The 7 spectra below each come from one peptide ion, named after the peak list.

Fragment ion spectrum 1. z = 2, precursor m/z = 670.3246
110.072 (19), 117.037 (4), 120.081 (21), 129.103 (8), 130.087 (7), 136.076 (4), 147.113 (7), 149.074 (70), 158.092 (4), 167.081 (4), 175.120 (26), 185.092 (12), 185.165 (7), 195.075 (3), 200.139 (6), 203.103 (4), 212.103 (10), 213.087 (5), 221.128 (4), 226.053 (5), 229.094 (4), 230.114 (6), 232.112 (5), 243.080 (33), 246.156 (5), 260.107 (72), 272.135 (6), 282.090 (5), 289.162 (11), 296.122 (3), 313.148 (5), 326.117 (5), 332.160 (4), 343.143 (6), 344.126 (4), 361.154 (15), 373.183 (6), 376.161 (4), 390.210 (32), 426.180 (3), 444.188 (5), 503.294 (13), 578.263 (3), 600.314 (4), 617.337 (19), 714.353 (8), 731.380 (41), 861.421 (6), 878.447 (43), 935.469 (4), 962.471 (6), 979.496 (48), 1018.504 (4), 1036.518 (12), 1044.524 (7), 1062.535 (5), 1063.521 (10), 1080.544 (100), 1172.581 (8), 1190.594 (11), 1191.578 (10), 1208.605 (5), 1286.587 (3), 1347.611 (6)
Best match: MQTTFNNITNR - 99%
Share of listed intensity explained: 73%
Annotation:
110.072 19 ?
117.037 4 ?
120.081 21 immonium F
129.103 8 ?
130.087 7 ?
136.076 4 ?
147.113 7 ?
149.074 70 ?
158.092 4 y1-NH3
167.081 4 ?
175.120 26 y1
185.092 12 int(TT-H2O)
185.165 7 ?
195.075 3 ?
200.139 6 ?
203.103 4 int(TT)
212.103 10 int(QT-H2O)
213.087 5 ?
221.128 4 ?
226.053 5 ?
229.094 4 int(NN)
230.114 6 int(QT)
232.112 5 a2
243.080 33 b2-NH3
246.156 5 ?
260.107 72 b2
272.135 6 y2-NH3
282.090 5 ?
289.162 11 y2
296.122 3 ?
313.148 5 ?
326.117 5 ?
332.160 4 ?
343.143 6 b3-H2O
344.126 4 b3-NH3
361.154 15 b3
373.183 6 y3-NH3
376.161 4 int(FNN)
390.210 32 y3
426.180 3 ?
444.188 5 b4-H2O
503.294 13 y4
578.263 3 ?
600.314 4 y5-NH3
617.337 19 y5
714.353 8 y6-NH3
731.380 41 y6
861.421 6 y7-NH3
878.447 43 y7
935.469 4 ?
962.471 6 y8-NH3
979.496 48 y8
1018.504 4 ?
1036.518 12 ?
1044.524 7 ?
1062.535 5 y9-H2O
1063.521 10 y9-NH3
1080.544 100 y9
1172.581 8 ?
1190.594 11 y10-H2O
1191.578 10 y10-NH3
1208.605 5 y10
1286.587 3 ?
1347.611 6 ?

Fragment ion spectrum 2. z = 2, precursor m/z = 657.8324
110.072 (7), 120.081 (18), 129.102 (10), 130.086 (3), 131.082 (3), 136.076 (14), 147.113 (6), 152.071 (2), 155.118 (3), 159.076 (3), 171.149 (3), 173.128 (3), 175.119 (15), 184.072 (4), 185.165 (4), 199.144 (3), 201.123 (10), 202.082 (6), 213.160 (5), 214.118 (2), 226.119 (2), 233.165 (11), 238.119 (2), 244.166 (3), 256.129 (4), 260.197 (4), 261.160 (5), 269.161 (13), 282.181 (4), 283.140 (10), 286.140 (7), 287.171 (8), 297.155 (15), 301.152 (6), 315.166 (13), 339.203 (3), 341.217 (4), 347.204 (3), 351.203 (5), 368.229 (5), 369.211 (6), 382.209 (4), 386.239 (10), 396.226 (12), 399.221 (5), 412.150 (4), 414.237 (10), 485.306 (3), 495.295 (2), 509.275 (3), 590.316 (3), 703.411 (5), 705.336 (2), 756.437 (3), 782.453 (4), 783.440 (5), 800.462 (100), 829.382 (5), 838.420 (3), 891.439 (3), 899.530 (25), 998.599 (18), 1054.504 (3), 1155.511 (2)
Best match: IFYSVDTDNLK - 99%
Share of listed intensity explained: 19%
Annotation:
110.072 7 ?
120.081 18 immonium F
129.102 10 y1-H2O
130.086 3 y1-NH3
131.082 3 ?
136.076 14 immonium Y
147.113 6 y1
152.071 2 ?
155.118 3 ?
159.076 3 ?
171.149 3 ?
173.128 3 ?
175.119 15 ?
184.072 4 ?
185.165 4 ?
199.144 3 ?
201.123 10 ?
202.082 6 ?
213.160 5 ?
214.118 2 ?
226.119 2 ?
233.165 11 a2
238.119 2 ?
244.166 3 ?
256.129 4 ?
260.197 4 y2
261.160 5 b2
269.161 13 ?
282.181 4 ?
283.140 10 ?
286.140 7 ?
287.171 8 ?
297.155 15 ?
301.152 6 ?
315.166 13 ?
339.203 3 ?
341.217 4 ?
347.204 3 ?
351.203 5 ?
368.229 5 ?
369.211 6 ?
382.209 4 ?
386.239 10 ?
396.226 12 a3
399.221 5 ?
412.150 4 ?
414.237 10 ?
485.306 3 ?
495.295 2 ?
509.275 3 ?
590.316 3 y5
703.411 5 ?
705.336 2 y6
756.437 3 ?
782.453 4 ?
783.440 5 ?
800.462 100 ?
829.382 5 ?
838.420 3 ?
891.439 3 y8
899.530 25 ?
998.599 18 ?
1054.504 3 y9
1155.511 2 ?

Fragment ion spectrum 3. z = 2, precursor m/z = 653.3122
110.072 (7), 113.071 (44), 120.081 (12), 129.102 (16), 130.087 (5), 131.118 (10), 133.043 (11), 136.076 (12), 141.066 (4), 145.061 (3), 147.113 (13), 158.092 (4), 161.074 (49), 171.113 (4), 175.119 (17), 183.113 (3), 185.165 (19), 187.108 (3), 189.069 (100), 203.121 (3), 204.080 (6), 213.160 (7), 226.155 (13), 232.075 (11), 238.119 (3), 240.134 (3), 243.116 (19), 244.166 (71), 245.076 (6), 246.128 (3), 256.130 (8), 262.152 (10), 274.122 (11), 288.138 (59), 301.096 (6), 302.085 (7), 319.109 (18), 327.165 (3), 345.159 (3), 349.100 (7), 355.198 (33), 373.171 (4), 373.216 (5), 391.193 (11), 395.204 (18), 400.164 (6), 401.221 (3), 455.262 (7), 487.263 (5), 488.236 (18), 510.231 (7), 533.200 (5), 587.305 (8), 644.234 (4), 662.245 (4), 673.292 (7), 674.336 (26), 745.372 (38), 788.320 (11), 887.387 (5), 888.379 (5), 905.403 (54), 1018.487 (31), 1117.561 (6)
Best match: GMVLC(+57.02)ASVDEPK - 99%
Share of listed intensity explained: 71%
Annotation:
110.072 7 ?
113.071 44 ?
120.081 12 ?
129.102 16 y1-H2O
130.087 5 y1-NH3
131.118 10 ?
133.043 11 immonium C(cam)
136.076 12 ?
141.066 4 ?
145.061 3 ?
147.113 13 y1
158.092 4 ?
161.074 49 a2
171.113 4 ?
175.119 17 ?
183.113 3 ?
185.165 19 int(VL-CO)
187.108 3 int(SV)
189.069 100 b2
203.121 3 ?
204.080 6 int(C(+57.02)A-CO)
213.160 7 int(VL)
226.155 13 y2-H2O
232.075 11 int(C(+57.02)A)
238.119 3 ?
240.134 3 ?
243.116 19 ?
244.166 71 y2
245.076 6 int(DE)
246.128 3 int(LC(+57.02)-CO)
256.130 8 ?
262.152 10 ?
274.122 11 int(LC(+57.02))
288.138 59 b3
301.096 6 int(C(+57.02)AS-H2O)
302.085 7 ?
319.109 18 int(C(+57.02)AS)
327.165 3 ?
345.159 3 int(LC(+57.02)A)
349.100 7 ?
355.198 33 y3-H2O
373.171 4 int(ASVD)
373.216 5 ?
391.193 11 ?
395.204 18 ?
400.164 6 ?
401.221 3 b4
455.262 7 ?
487.263 5 ?
488.236 18 y4
510.231 7 ?
533.200 5 ?
587.305 8 y5
644.234 4 ?
662.245 4 ?
673.292 7 ?
674.336 26 y6
745.372 38 y7
788.320 11 ?
887.387 5 y8-H2O
888.379 5 y8-NH3
905.403 54 y8
1018.487 31 y9
1117.561 6 y10

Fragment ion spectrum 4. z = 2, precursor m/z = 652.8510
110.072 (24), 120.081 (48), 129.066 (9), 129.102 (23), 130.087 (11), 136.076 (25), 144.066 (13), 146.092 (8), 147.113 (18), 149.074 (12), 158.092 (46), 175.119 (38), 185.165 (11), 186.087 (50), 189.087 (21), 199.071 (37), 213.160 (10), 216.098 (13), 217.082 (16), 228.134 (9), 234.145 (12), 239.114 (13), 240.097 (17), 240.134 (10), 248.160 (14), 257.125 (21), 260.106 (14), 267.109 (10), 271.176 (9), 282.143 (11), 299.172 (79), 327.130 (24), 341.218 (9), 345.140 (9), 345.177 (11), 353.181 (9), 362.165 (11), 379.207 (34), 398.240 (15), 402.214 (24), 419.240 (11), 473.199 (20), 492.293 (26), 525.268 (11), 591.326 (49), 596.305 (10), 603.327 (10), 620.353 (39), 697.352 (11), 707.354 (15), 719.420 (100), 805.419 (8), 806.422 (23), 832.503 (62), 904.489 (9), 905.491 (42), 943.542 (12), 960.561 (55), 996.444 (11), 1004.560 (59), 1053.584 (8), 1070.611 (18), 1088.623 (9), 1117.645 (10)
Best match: DTQQIVQLGFR - 99%
Share of listed intensity explained: 53%
Annotation:
110.072 24 ?
120.081 48 immonium F
129.066 9 ?
129.102 23 ?
130.087 11 ?
136.076 25 ?
144.066 13 ?
146.092 8 ?
147.113 18 ?
149.074 12 ?
158.092 46 y1-NH3
175.119 38 y1
185.165 11 int(IV-CO)
186.087 50 ?
189.087 21 a2
199.071 37 b2-H2O
213.160 10 int(IV)
216.098 13 ?
217.082 16 b2
228.134 9 int(VQ)
234.145 12 ?
239.114 13 ?
240.097 17 ?
240.134 10 ?
248.160 14 ?
257.125 21 int(QQ)
260.106 14 ?
267.109 10 ?
271.176 9 ?
282.143 11 ?
299.172 79 int(QLG)
327.130 24 b3-H2O
341.218 9 int(QIV)
345.140 9 b3
345.177 11 ?
353.181 9 ?
362.165 11 ?
379.207 34 y3
398.240 15 int(VQLG)
402.214 24 ?
419.240 11 ?
473.199 20 b4
492.293 26 y4
525.268 11 ?
591.326 49 ?
596.305 10 ?
603.327 10 y5-NH3
620.353 39 y5
697.352 11 ?
707.354 15 ?
719.420 100 y6
805.419 8 ?
806.422 23 ?
832.503 62 y7
904.489 9 ?
905.491 42 ?
943.542 12 y8-NH3
960.561 55 y8
996.444 11 ?
1004.560 59 ?
1053.584 8 ?
1070.611 18 ?
1088.623 9 y9
1117.645 10 ?

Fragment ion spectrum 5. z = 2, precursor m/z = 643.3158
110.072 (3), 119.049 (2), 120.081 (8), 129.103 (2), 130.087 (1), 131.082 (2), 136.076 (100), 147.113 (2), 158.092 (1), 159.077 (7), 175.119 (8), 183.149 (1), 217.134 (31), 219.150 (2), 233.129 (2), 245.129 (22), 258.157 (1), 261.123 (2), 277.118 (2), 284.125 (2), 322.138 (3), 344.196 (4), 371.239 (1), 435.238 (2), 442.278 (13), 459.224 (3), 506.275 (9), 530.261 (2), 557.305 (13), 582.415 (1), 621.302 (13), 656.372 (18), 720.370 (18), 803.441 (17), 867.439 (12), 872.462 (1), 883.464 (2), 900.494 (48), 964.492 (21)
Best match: TGYPFVDAIM(+15.99)R - 99%
Share of listed intensity explained: 90%
Annotation:
110.072 3 ?
119.049 2 ?
120.081 8 immonium F
129.103 2 ?
130.087 1 ?
131.082 2 a2
136.076 100 immonium Y
147.113 2 ?
158.092 1 y1-NH3
159.077 7 b2
175.119 8 y1
183.149 1 ?
217.134 31 int(PF-CO)
219.150 2 ?
233.129 2 int(YP-CO)
245.129 22 int(PF)
258.157 1 y2-CH4SO
261.123 2 int(YP)
277.118 2 ?
284.125 2 ?
322.138 3 b3
344.196 4 int(PFV)
371.239 1 y3-CH4SO
435.238 2 y3
442.278 13 y4-CH4SO
459.224 3 int(PFVD)
506.275 9 y4
530.261 2 int(PFVDA)
557.305 13 y5-CH4SO
582.415 1 ?
621.302 13 y5
656.372 18 y6-CH4SO
720.370 18 y6
803.441 17 y7-CH4SO
867.439 12 y7
872.462 1 ?
883.464 2 ?
900.494 48 y8-CH4SO
964.492 21 ?

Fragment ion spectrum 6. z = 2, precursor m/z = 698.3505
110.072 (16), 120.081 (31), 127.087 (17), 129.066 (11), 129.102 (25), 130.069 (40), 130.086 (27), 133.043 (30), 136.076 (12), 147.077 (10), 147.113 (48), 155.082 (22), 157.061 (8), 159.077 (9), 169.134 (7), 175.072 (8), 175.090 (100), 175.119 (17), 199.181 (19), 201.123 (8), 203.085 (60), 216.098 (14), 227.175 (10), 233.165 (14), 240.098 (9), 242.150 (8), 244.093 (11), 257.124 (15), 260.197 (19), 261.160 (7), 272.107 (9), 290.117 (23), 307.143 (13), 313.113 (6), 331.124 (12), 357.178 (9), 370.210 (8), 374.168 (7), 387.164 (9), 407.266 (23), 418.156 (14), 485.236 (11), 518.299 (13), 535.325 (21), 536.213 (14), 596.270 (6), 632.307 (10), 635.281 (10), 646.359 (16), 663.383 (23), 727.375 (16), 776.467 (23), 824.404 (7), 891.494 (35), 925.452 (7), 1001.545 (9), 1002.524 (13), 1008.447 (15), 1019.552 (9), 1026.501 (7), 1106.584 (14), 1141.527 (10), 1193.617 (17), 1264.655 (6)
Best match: MASSQDIQQFIK - 99%
Share of listed intensity explained: 68%
Annotation:
110.072 16 ?
120.081 31 immonium F
127.087 17 ?
129.066 11 ?
129.102 25 y1-H2O
130.069 40 ?
130.086 27 y1-NH3
133.043 30 ?
136.076 12 ?
147.077 10 int(SS-CO)
147.113 48 y1
155.082 22 ?
157.061 8 int(SS-H2O)
159.077 9 int(AS)
169.134 7 ?
175.072 8 int(SS)
175.090 100 a2
175.119 17 ?
199.181 19 ?
201.123 8 ?
203.085 60 b2
216.098 14 int(SQ)
227.175 10 ?
233.165 14 int(FI-CO)
240.098 9 ?
242.150 8 int(IQ)
244.093 11 int(QD)
257.124 15 int(QQ)
260.197 19 y2
261.160 7 int(FI)
272.107 9 b3-H2O
290.117 23 b3
307.143 13 ?
313.113 6 int(SQD-H2O)
331.124 12 int(SQD)
357.178 9 int(QDI)
370.210 8 int(IQQ)
374.168 7 int(ASSQ)
387.164 9 ?
407.266 23 y3
418.156 14 int(SSQD)
485.236 11 int(QDIQ)
518.299 13 y4-NH3
535.325 21 y4
536.213 14 ?
596.270 6 ?
632.307 10 ?
635.281 10 ?
646.359 16 y5-NH3
663.383 23 y5
727.375 16 ?
776.467 23 y6
824.404 7 ?
891.494 35 y7
925.452 7 ?
1001.545 9 y8-H2O
1002.524 13 y8-NH3
1008.447 15 ?
1019.552 9 y8
1026.501 7 ?
1106.584 14 y9
1141.527 10 ?
1193.617 17 y10
1264.655 6 y11

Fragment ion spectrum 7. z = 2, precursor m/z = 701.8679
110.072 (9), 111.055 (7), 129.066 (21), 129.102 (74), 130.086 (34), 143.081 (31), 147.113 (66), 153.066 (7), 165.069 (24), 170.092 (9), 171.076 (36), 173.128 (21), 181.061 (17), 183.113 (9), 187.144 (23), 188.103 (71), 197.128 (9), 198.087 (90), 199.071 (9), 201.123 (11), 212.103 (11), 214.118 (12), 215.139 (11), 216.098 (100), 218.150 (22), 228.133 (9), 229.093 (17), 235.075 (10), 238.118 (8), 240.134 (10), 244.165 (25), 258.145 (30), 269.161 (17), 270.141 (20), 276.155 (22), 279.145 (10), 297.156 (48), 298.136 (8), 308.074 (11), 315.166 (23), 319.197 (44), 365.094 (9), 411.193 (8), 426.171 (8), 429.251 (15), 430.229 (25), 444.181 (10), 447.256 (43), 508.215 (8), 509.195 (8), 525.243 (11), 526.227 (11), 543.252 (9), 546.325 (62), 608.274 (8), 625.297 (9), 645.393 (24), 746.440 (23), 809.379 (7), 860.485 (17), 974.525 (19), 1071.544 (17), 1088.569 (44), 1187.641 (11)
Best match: NTVNNNTVVQTAK - 99%
Share of listed intensity explained: 66%
Annotation:
110.072 9 ?
111.055 7 ?
129.066 21 ?
129.102 74 y1-H2O
130.086 34 y1-NH3
143.081 31 ?
147.113 66 y1
153.066 7 ?
165.069 24 ?
170.092 9 ?
171.076 36 ?
173.128 21 ?
181.061 17 ?
183.113 9 ?
187.144 23 ?
188.103 71 a2
197.128 9 ?
198.087 90 b2-H2O
199.071 9 b2-NH3
201.123 11 y2-NH3
212.103 11 ?
214.118 12 int(VN)
215.139 11 ?
216.098 100 b2
218.150 22 y2
228.133 9 int(VQ)
229.093 17 int(NN)
235.075 10 ?
238.118 8 ?
240.134 10 ?
244.165 25 ?
258.145 30 ?
269.161 17 ?
270.141 20 ?
276.155 22 ?
279.145 10 ?
297.156 48 b3-H2O
298.136 8 b3-NH3
308.074 11 ?
315.166 23 b3
319.197 44 y3
365.094 9 ?
411.193 8 ?
426.171 8 ?
429.251 15 ?
430.229 25 y4-NH3
444.181 10 int(NNNT)
447.256 43 y4
508.215 8 ?
509.195 8 ?
525.243 11 b5-H2O
526.227 11 b5-NH3
543.252 9 b5
546.325 62 y5
608.274 8 ?
625.297 9 ?
645.393 24 y6
746.440 23 y7
809.379 7 ?
860.485 17 y8
974.525 19 y9
1071.544 17 y10-NH3
1088.569 44 y10
1187.641 11 y11

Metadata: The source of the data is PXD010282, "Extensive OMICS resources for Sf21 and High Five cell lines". Species listed for the study: Spodoptera frugiperda and Trichoplusia ni. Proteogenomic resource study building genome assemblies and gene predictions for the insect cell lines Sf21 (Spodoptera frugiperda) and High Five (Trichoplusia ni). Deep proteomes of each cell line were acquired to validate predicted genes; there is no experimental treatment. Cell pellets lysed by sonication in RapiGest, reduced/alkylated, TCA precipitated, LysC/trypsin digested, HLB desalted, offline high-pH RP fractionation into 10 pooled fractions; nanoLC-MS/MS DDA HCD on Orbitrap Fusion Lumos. Protein digestion was performed with trypsin. Processing: isotope clusters collapsed and converted to charge 1; other peaks left as measured.